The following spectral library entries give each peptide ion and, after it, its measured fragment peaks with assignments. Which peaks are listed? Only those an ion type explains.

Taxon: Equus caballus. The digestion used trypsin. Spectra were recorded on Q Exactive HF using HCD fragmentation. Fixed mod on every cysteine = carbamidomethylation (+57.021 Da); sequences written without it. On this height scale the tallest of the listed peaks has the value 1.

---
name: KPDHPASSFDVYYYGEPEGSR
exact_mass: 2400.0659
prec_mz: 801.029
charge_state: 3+
mzs: [175.119,221.093,273.137,299.140,319.173,327.134,350.135,401.695,447.705,448.214,478.241,528.246,532.745,533.239,541.748,545.268,591.283,663.809,672.814,674.310,731.332,754.348,820.392,835.879,894.396,1057.459,1082.489,1153.558,1181.560,1220.524,1319.580,1344.622,1507.685]
intensities: [0.044,0.030,0.075,0.213,0.102,0.072,0.063,0.026,0.026,0.040,0.108,0.060,0.060,0.044,0.564,0.651,0.483,0.037,0.317,0.138,1.000,0.180,0.033,0.048,0.919,0.627,0.261,0.030,0.316,0.284,0.039,0.237,0.081]
ion: ["y1","internal YG","y5++","internal YY-CO","y3","internal YY","internal SFD","b8-H2O++","y8++","y4","b4","y5-NH3","b10-H2O++","b10-NH3++","b10++","y5","b11++","b12-H2O++","b12++","y6","y7","b13++","b8","b14++","y8","y9","b10","a11","b11","y10","y11","b12","b13"]
How sure: 0.99

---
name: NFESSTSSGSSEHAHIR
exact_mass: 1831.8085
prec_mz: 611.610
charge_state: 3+
mzs: [175.118,234.123,262.118,288.203,391.160,425.261,496.304,497.245,540.760,584.271,633.358,634.805,678.314,721.835,762.388,777.348,786.361,849.435,936.461,993.473,1080.513]
intensities: [0.328,1.000,0.366,0.124,0.157,0.237,0.264,0.115,0.238,0.333,0.287,0.269,0.263,0.363,0.125,0.219,0.223,0.179,0.148,0.295,0.351]
ion: ["y1","a2","b2","y2","b3","y3","y4","y9++","y10++","y11++","y5","y12++","y13++","y14++","y6","y15-H2O++","y15++","y7","y8","y9","y10"]
How sure: 0.99